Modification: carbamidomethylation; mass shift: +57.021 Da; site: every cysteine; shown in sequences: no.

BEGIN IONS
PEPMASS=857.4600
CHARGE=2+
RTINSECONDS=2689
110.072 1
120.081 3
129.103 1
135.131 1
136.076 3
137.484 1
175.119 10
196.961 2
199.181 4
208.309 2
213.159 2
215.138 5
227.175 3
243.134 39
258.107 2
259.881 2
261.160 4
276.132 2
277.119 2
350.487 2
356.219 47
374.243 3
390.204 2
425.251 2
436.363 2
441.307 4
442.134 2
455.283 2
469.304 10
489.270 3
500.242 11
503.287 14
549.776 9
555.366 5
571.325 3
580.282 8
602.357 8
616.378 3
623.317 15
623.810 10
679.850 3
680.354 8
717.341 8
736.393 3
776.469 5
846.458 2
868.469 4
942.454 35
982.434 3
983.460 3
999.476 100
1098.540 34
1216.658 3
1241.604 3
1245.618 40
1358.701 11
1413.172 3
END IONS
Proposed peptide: LELIFVGPQHAGNYR (confidence 99%)
Elemental formula: C79H120N22O21
Theoretical neutral mass: 1712.8998 Da
Mass error: +3.3 ppm
Observed mass: 1712.905 Da
Order not shown by the fragments: L1-E2, P8-Q9, A11-Y14
Labelled peaks:
- 110.072: immonium H
- 120.081: immonium F
- 136.076: immonium Y
- 175.119: y1+
- 199.181: LI-CO internal
- 215.138: a2+
- 227.175: LI internal
- 243.134: b2+
- 261.160: IF internal
- 356.219: b3+
- 374.243: LIF internal
- 441.307: a4+
- 469.304: b4+
- 500.242: y9++
- 503.287: ELIF internal
- 549.776: y10++
- 580.282: y5+
- 616.378: b5+
- 623.317: y11++
- 679.850: y12++
- 680.354: b13-NH3++
- 717.341: y6+
- 736.393: y13++
- 942.454: y8+
- 982.434: y9-NH3+
- 999.476: y9+
- 1098.540: y10+
- 1245.618: y11+
- 1358.701: y12+

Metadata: Sample species: Homo sapiens. For these spectra the fragmentation method was HCD.